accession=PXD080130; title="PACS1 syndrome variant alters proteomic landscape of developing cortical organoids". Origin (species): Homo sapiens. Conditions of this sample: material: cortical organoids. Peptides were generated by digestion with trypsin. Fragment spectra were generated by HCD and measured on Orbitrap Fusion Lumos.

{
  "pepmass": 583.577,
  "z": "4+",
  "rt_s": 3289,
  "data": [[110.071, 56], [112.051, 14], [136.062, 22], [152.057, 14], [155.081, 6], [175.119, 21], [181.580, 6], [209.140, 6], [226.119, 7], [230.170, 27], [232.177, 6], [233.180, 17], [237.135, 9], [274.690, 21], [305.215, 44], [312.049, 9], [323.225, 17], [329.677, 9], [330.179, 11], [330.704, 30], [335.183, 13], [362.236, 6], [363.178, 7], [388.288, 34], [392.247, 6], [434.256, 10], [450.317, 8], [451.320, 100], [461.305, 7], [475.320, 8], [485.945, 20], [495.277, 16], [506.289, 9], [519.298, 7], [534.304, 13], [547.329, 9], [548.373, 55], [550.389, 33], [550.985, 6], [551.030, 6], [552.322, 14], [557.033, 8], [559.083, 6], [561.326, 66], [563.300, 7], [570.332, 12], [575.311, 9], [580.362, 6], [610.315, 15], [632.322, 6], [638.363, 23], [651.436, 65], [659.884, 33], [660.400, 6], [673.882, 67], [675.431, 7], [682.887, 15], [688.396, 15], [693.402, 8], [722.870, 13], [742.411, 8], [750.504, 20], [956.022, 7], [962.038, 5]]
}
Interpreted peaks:
  451.320 y1
  550.389 y2
  651.436 y3
  750.504 y4
  434.256 b1
  563.300 b2
  610.315 b5^2+
  722.870 b8^2+
  632.322 b3-98
  561.326 b5-98^2+
  638.363 b7-98^2+
  673.882 b8-98^2+
  742.411 b9-98^2+
  559.083 parent-98^4+
  155.081 internal PG
  209.140 internal HV-28
  226.119 internal PGA
  237.135 internal HV
  363.178 internal PGAH
  110.071 immonium H
  305.215 tag ion
Top candidate: (tmtpro)-EES(ph)GK(tmtpro)PGAHVTVK(tmtpro) (99%)
Mods: a TMTpro tag on the N-terminus, phosphorylation on S3, a TMTpro tag on K5 and a TMTpro tag on K13; Calculated mass: 2330.2817 Da; Intensity explained: 49%; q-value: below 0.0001; From protein: Heterogeneous nuclear ribonucleoproteins A2/B1 (HNRNPA2B1, P22626); Position in protein: 100-112; Species: Homo sapiens; Measured neutral mass: 2330.279 Da; Order not fixed by the main ion series: S3-K5, P6-A8